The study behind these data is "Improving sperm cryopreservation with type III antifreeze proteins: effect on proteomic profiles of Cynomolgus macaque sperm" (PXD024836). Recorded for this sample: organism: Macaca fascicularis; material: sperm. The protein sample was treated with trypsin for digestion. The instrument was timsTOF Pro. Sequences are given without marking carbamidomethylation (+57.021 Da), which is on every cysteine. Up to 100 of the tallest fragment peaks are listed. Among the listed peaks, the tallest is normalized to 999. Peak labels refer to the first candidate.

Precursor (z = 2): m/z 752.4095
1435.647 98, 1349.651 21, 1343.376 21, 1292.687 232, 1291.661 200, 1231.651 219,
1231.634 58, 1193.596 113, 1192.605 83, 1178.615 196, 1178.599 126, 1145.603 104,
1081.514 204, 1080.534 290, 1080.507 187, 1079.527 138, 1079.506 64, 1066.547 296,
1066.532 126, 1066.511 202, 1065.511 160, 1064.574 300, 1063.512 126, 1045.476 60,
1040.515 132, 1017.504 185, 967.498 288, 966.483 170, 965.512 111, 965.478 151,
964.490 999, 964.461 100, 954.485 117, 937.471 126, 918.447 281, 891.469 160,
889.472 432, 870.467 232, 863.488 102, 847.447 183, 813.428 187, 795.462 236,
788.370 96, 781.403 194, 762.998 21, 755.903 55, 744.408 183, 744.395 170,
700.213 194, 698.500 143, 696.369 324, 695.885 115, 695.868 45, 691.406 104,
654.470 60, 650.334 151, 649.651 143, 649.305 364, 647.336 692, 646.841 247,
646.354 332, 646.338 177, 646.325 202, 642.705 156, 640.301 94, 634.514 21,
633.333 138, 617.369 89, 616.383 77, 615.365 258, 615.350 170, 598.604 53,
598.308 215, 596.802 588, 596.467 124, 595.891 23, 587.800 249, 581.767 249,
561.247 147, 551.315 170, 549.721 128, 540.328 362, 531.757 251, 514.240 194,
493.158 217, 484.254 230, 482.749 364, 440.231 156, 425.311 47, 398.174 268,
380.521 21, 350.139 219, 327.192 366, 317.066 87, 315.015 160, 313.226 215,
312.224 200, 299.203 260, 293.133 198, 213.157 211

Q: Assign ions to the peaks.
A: 615.365 -> y5, 964.490 -> y8, 482.749 -> y8^2, 1079.527 -> y9, 1192.605 -> y10, 596.802 -> y10^2, 1291.661 -> y11, 646.338 -> y11^2, 695.885 -> y12^2, 213.157 -> b2, 312.224 -> b3, 425.311 -> b4, 540.328 -> b5, 889.472 -> b8, 531.757 -> y9-17^2, 587.800 -> y10-18^2, 646.841 -> y11^2 iso1

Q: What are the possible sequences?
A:
  LVVLDPDHPLMVR | 0.99

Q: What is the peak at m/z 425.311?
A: The peak at m/z 425.311 is assigned to b4, which represents the first 4 residues (LVVL), charge 1+.